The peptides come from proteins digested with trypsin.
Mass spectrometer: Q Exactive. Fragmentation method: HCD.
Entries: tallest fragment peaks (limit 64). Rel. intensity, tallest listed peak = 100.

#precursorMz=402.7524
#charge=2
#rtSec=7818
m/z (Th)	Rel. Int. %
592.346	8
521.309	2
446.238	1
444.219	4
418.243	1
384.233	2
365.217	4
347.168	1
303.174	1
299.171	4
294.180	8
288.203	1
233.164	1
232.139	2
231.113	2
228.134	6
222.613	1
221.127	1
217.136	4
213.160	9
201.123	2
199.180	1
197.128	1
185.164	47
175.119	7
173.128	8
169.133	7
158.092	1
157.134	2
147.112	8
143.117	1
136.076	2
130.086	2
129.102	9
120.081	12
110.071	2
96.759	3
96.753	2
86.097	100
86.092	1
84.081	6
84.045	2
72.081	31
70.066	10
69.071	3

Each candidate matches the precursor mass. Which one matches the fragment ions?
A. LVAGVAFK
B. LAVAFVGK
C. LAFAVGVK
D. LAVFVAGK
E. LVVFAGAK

LVAGVAFK, listed as A. Per candidate, the matched b and y ions number 6 for A, 2 for B, 1 for C, 2 for D and 3 for E.

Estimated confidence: 0.98
Fragment annotation: 147.112 (y1), 294.180 (y2), 365.217 (y3), 521.309 (y5), 592.346 (y6), 213.160 (b2), 129.102 (y1-H2O), 130.086 (y1-NH3), 185.164 (a2), 228.134 (internal VAG), 299.171 (internal AGVA), 72.081 (imm(V)), 84.081 (imm(K-NH3)), 86.097 (imm(L/I)), 120.081 (imm(F))